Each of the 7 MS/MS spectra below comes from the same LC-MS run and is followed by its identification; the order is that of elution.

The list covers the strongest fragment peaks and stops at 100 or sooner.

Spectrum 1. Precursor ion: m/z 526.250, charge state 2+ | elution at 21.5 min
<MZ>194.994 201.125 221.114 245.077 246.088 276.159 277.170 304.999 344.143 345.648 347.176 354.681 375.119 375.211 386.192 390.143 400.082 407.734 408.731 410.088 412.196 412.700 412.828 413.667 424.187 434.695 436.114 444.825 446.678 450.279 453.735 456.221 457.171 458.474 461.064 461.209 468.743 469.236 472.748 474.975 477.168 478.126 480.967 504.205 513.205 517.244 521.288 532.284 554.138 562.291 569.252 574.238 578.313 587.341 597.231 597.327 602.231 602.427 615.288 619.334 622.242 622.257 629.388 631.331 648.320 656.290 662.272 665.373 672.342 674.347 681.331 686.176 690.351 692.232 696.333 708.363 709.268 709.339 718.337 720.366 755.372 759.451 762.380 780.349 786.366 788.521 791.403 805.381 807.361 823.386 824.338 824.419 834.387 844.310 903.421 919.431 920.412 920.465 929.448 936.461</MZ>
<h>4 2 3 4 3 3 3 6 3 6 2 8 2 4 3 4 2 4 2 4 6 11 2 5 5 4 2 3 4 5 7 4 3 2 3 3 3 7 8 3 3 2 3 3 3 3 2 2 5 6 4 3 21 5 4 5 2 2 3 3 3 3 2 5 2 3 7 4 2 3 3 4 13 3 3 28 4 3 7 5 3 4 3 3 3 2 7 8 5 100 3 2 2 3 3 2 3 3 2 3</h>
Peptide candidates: {"DIDEEFKR": "90%"}
Mods: none
Calculated monoisotopic mass: 1050.4982 Da
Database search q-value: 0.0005
Protein's organism: Bos taurus
Measured neutral mass: 1050.485 Da
Assigned peaks:
m/z 450.279: y3
m/z 708.363: y5
m/z 354.681: y5++
m/z 823.386: y6
m/z 412.196: y6++
m/z 936.461: y7
m/z 468.743: y7++
m/z 344.143: b3
m/z 602.231: b5
m/z 562.291: y4-NH3
m/z 690.351: y5-H2O
m/z 805.381: y6-H2O
m/z 919.431: y7-NH3
m/z 201.125: a2
m/z 517.244: precursor-H2O++

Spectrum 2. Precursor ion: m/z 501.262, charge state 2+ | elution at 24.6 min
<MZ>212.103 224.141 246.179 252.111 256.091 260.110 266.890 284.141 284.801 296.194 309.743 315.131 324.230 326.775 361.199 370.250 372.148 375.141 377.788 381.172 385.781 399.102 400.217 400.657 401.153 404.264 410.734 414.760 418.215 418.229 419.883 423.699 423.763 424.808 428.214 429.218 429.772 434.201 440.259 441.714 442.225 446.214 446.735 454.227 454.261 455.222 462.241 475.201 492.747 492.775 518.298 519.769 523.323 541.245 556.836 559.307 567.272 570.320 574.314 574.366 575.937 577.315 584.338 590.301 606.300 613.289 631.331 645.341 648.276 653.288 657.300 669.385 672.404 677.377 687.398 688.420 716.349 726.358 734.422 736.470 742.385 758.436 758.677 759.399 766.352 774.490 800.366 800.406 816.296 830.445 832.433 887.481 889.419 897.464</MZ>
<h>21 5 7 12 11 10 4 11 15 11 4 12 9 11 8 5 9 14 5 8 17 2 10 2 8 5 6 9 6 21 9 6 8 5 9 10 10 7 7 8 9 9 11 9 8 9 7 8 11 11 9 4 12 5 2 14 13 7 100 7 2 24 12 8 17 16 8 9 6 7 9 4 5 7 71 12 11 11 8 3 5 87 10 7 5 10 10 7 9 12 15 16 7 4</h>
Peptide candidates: {"NEALGVGDVK": "99%"}
Mods: none
Calculated monoisotopic mass: 1000.5189 Da
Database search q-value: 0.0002
Protein's organism: Bos taurus
Measured neutral mass: 1000.509 Da
Assigned peaks:
m/z 246.179: y2
m/z 418.229: y4
m/z 574.314: y6
m/z 687.398: y7
m/z 758.436: y8
m/z 887.481: y9
m/z 315.131: b3
m/z 428.214: b4
m/z 400.217: y4-H2O
m/z 669.385: y7-H2O
m/z 567.272: b6-NH3
m/z 492.747: precursor-NH3++

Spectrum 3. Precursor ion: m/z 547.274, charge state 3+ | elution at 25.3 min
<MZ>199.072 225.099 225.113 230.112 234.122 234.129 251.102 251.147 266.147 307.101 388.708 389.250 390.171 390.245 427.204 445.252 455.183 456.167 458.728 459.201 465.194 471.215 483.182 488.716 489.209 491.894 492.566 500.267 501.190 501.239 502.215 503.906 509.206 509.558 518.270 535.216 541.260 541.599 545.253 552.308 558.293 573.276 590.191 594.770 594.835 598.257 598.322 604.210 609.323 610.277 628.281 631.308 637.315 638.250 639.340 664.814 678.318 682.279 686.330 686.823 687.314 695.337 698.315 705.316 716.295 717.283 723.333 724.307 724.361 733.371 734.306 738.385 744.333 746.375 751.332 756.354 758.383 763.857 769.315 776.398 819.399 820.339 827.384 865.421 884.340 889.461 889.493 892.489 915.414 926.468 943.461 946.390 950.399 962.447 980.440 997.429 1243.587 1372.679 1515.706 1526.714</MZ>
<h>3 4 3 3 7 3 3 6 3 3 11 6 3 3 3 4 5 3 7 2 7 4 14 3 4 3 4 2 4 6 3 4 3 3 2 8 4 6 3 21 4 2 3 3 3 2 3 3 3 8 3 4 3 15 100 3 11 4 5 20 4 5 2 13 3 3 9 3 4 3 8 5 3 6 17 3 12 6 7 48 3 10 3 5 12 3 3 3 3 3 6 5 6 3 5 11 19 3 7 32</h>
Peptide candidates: {"IHQENELHSYLTR": "99%"}
Mods: none
Calculated monoisotopic mass: 1638.8114 Da
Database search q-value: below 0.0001
Measured neutral mass: 1638.800 Da
Assigned peaks:
m/z 389.250: y3
m/z 552.308: y4
m/z 639.340: y5
m/z 776.398: y6
m/z 388.708: y6++
m/z 889.493: y7
m/z 445.252: y7++
m/z 631.308: y10++
m/z 695.337: y11++
m/z 1526.714: y12
m/z 763.857: y12++
m/z 251.147: b2
m/z 751.332: b6
m/z 501.239: b8++
m/z 758.383: y6-H2O
m/z 1243.587: y10-H2O
m/z 686.330: y11-H2O++
m/z 686.823: y11-NH3++
m/z 734.306: b6-NH3
m/z 724.361: b12-H2O++
m/z 723.333: a6
m/z 541.260: precursor-H2O+++
m/z 541.599: precursor-NH3+++
m/z 251.102: int(SY)
m/z 501.190: int(QENE)
m/z 509.206: int(HQEN)

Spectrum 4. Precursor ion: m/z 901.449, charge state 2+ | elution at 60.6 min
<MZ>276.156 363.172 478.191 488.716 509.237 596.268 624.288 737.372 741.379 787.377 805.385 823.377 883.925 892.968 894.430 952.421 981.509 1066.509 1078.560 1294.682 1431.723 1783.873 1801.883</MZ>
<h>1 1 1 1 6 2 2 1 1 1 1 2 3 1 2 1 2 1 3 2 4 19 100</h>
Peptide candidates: {"EELHSQVELLNSFEK": "90%"}
Mods: none
Calculated monoisotopic mass: 1800.8894 Da
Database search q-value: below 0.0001
Protein's organism: Bos taurus
Measured neutral mass: 1800.883 Da
Assigned peaks:
m/z 276.156: y2
m/z 624.288: y5
m/z 737.372: y6
m/z 1078.560: y9
m/z 509.237: b4
m/z 596.268: b5
m/z 823.377: b7
m/z 952.421: b8
m/z 805.385: b7-H2O
m/z 1801.883: precursor

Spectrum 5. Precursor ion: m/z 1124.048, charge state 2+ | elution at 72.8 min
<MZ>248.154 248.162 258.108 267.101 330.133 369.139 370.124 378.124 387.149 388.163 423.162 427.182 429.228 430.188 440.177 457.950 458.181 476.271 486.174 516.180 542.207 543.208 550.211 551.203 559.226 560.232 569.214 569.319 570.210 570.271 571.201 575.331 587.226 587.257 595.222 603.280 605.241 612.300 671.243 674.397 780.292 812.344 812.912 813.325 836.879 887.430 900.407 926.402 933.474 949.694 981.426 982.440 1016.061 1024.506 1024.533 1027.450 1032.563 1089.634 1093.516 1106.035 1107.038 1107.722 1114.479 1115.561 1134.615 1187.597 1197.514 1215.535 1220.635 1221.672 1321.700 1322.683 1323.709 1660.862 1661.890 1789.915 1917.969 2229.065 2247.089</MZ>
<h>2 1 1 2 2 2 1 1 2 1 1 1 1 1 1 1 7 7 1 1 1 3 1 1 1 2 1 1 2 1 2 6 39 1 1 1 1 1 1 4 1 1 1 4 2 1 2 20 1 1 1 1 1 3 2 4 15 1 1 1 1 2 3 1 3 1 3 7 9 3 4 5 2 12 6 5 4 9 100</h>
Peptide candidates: {"AEEQEPELTSTPNFVVEVTK": "99%"}
Mods: none
Calculated monoisotopic mass: 2246.0954 Da
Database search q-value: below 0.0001
Protein's organism: Bos taurus
Measured neutral mass: 2246.081 Da
Assigned peaks:
m/z 248.162: y2
m/z 476.271: y4
m/z 575.331: y5
m/z 674.397: y6
m/z 1032.563: y9
m/z 1220.635: y11
m/z 1321.700: y12
m/z 1660.862: y15
m/z 1789.915: y16
m/z 1917.969: y17
m/z 330.133: b3
m/z 458.181: b4
m/z 587.226: b5
m/z 813.325: b7
m/z 926.402: b8
m/z 1027.450: b9
m/z 1114.479: b10
m/z 1215.535: b11
m/z 440.177: b4-H2O
m/z 569.214: b5-H2O
m/z 570.210: b5-NH3
m/z 1197.514: b11-H2O
m/z 430.188: a4
m/z 1115.561: precursor-NH3++
m/z 2247.089: precursor
m/z 258.108: int(EQ)
m/z 369.139: int(EEQ-H2O)
m/z 387.149: int(EEQ)
m/z 429.228: int(VEVT)

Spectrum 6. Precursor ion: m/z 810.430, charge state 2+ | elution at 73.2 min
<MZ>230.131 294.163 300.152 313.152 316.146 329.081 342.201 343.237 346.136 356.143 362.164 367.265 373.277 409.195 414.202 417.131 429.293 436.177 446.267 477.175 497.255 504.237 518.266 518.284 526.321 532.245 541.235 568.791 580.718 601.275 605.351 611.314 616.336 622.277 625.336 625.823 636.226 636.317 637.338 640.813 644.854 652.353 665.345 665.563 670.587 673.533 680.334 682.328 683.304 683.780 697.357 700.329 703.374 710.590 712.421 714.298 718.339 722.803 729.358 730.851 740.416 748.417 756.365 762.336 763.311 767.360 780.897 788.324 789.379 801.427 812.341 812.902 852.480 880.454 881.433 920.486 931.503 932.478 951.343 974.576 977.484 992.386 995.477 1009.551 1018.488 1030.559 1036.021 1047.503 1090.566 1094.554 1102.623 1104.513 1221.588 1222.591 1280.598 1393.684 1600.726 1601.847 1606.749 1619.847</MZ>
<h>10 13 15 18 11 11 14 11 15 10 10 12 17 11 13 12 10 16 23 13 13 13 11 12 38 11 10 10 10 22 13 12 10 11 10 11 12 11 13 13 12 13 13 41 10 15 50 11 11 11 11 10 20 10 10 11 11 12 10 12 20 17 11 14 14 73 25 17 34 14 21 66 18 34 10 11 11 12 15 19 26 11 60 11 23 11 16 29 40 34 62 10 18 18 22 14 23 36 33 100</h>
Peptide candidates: {"LLLGEVDLSSM[Oxidation]ASIR": "99%"}
Mods: oxidation on M11
Calculated monoisotopic mass: 1618.8600 Da
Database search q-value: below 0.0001
Protein's organism: Bos taurus
Measured neutral mass: 1618.845 Da
Assigned peaks:
m/z 446.267: y4
m/z 680.334: y6
m/z 767.360: y7
m/z 880.454: y8
m/z 995.477: y9
m/z 1094.554: y10
m/z 1280.598: y12
m/z 640.813: y12++
m/z 1393.684: y13
m/z 697.357: y13++
m/z 526.321: b5
m/z 740.416: b7
m/z 616.336: y6-CH4SO
m/z 703.374: y7-CH4SO
m/z 977.484: y9-H2O
m/z 1009.551: b10-H2O
m/z 712.421: a7
m/z 801.427: precursor-H2O++
m/z 300.152: int(LGE)
m/z 316.146: int(DLS)

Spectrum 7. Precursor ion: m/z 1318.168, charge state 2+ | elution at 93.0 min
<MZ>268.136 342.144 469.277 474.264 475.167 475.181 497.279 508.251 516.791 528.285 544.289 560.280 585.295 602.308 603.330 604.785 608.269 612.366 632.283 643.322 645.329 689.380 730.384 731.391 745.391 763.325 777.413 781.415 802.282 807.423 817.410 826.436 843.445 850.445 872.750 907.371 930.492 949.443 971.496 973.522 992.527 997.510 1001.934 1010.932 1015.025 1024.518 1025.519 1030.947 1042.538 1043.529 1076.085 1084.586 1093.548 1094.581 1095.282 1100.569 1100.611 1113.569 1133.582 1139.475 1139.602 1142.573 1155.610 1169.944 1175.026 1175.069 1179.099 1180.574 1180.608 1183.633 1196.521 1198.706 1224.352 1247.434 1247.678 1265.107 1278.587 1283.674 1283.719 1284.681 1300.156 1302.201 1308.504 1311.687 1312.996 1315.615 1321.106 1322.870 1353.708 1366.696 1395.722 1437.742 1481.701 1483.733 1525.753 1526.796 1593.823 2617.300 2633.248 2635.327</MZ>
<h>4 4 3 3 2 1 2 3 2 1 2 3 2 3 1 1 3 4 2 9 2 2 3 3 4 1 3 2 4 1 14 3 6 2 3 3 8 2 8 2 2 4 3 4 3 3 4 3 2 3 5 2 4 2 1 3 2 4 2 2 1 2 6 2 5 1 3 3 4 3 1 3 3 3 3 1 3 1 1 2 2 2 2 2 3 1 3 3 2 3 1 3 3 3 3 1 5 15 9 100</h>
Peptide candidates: {"EETVLATVQALQTASYLSQQADLR": "99%"}
Mods: none
Calculated monoisotopic mass: 2634.3501 Da
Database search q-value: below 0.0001
Protein's organism: Bos taurus
Measured neutral mass: 2634.321 Da
Assigned peaks:
m/z 474.264: y4
m/z 730.384: y6
m/z 817.410: y7
m/z 930.492: y8
m/z 1093.548: y9
m/z 1180.608: y10
m/z 1593.823: y14
m/z 643.322: b6
m/z 843.445: b8
m/z 971.496: b9
m/z 1042.538: b10
m/z 1155.610: b11
m/z 1283.674: b12
m/z 585.295: y5-NH3
m/z 1024.518: b10-H2O
m/z 1025.519: b10-NH3
m/z 1366.696: b13-H2O
m/z 1437.742: b14-H2O
m/z 1525.753: b15-NH3
m/z 2635.327: precursor

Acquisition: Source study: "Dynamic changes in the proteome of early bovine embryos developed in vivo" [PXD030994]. The biological source of the sample is Bos taurus. Peptides were produced with trypsin as the protease. Mass spectrometer used: timsTOF Pro.